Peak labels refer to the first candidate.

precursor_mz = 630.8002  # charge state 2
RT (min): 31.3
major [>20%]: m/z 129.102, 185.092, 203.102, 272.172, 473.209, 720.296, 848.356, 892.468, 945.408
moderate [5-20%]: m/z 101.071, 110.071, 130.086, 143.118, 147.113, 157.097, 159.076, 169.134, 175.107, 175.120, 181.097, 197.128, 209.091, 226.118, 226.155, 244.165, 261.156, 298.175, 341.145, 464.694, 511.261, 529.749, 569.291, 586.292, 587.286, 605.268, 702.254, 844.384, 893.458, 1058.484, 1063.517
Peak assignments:
| m/z | ion |
|---|---|
| 101.071 | Q immonium |
| 129.102 | y(1)-H2O |
| 130.086 | y(1)-NH3 |
| 147.113 | y(1) |
| 175.107 | a(2) |
| 185.092 | b(2)-H2O |
| 203.102 | b(2) |
| 226.118 | int. PQ |
| 226.155 | y(2)-H2O |
| 244.165 | y(2) |
| 298.175 | b(3)-H2O |
| 341.145 | int. PQD |
| 464.694 | y(8)-NH3 2+ |
| 473.209 | y(8) 2+ |
| 529.749 | y(9) 2+ |
| 605.268 | y(5) |
| 702.254 | int. PQDC[Carbamidomethyl]SN |
| 720.296 | y(6) |
| 848.356 | y(7) |
| 945.408 | y(8) |
| 1058.484 | y(9) |
Putative peptide: TTLPQDC[Carbamidomethyl]SNPK [0.99]
Formula: C51H85N15O20S
Theoretical neutral mass: 1259.5816 Da
Share of listed intensity explained: 68%
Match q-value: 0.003
Observed mass: 1259.586 Da
Order not fixed by the main ion series: C7-N9

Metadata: The sample derives from Mus musculus. Conditions of this sample: material: inferior vena cava tissue; time: postoperative day 7. Digestion was done with trypsin. Acquisition instrument: Q Exactive HF.